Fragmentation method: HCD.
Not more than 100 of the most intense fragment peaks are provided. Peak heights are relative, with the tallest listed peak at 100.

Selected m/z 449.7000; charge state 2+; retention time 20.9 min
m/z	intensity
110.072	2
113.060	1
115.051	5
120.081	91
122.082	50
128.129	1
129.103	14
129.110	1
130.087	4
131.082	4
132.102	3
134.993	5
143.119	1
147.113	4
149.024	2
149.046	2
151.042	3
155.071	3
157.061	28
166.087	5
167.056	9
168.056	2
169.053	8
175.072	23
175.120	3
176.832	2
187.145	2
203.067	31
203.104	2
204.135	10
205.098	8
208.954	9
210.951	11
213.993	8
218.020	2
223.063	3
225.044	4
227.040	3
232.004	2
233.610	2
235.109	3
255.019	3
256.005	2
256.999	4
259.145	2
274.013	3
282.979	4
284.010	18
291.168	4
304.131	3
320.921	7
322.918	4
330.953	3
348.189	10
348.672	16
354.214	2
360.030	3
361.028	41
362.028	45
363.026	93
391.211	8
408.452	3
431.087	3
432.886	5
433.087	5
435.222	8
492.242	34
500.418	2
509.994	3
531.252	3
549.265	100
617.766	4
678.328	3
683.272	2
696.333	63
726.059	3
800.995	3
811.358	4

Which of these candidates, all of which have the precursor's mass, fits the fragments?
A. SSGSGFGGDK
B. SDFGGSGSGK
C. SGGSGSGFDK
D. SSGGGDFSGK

Candidate B: SDFGGSGSGK. Matched ions (b and y): 3 for A, 11 for B, 2 for C and 5 for D.

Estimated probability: 0.99
Ion assignments:
mz,ion
115.051,internal GG
120.081,imm(F)
129.103,y1-H2O
130.087,y1-NH3
147.113,y1
175.072,a2
203.067,b2
204.135,y2
205.098,internal FG
291.168,y3
348.189,y4
348.672,y8^2
435.222,y5
492.242,y6
531.252,y7-H2O
549.265,y7
678.328,y8-H2O
696.333,y8
811.358,y9